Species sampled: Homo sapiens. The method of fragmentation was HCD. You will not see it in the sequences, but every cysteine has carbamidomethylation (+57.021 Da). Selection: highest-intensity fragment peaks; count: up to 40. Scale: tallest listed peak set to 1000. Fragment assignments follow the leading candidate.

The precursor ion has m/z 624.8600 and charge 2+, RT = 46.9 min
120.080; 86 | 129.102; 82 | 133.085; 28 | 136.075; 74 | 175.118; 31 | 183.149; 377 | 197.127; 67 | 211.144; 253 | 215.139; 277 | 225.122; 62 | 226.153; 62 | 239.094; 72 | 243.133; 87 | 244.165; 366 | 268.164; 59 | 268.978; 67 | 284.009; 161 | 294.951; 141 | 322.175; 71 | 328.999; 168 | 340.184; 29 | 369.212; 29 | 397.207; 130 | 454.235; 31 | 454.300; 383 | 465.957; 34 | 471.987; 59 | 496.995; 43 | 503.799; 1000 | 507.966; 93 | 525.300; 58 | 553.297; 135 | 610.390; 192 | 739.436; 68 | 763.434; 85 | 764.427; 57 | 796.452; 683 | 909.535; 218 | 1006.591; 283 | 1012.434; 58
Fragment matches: y2 = 244.17 | y4 = 454.30 | y6 = 610.39 | y7 = 739.44 | y8 = 796.45 | y9 = 909.54 | y10 = 1006.59 | y10(2+) = 503.80 | b2 = 243.13 | b3 = 340.18 | y1-H2O = 129.10 | y2-H2O = 226.15 | b2-H2O = 225.12 | b3-H2O = 322.18 | a2 = 215.14 | int LP-CO = 183.15 | int VP = 197.13 | int LP = 211.14 | int PLG = 268.16 | int PLGE = 397.21 | int PLGEGV = 553.30
Putative peptide: ELPLGEGVPLPK, 99%
Molecular formula: C58H97N13O17
Explained intensity: 78%
Bond coverage: 7 of 11
Order taken from the database: E1-L2, G7-V8, P9-L10, P11-K12